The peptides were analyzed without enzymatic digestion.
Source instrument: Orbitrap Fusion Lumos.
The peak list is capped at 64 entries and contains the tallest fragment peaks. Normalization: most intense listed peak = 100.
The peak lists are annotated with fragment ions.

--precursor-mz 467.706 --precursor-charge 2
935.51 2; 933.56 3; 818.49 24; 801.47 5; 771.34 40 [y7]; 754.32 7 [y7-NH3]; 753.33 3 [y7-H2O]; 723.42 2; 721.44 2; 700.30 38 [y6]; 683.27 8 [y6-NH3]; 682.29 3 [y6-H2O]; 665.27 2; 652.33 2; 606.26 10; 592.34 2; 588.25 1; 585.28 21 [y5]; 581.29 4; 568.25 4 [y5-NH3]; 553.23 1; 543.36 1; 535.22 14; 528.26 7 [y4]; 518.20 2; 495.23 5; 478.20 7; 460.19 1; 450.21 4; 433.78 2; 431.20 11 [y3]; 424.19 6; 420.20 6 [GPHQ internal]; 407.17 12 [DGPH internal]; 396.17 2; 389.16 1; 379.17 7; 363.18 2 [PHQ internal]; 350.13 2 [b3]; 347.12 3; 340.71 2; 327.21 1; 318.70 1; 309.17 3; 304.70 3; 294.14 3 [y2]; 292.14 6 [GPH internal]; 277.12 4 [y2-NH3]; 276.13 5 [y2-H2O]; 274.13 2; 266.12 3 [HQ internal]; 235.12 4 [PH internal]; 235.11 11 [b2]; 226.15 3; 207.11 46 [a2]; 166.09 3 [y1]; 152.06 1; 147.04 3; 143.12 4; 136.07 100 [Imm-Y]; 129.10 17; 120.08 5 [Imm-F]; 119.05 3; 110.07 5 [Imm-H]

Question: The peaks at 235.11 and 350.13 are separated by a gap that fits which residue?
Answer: The peaks are 115.02 apart, matching aspartate (D) with residue mass 115.03.

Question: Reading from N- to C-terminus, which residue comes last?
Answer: The residue is phenylalanine (F).

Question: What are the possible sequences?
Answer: YADGPHQF, probability 0.99

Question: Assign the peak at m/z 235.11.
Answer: m/z 235.11 is b2: the first 2 residues (YA), charge 1+.

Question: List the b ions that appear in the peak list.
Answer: b2 and b3.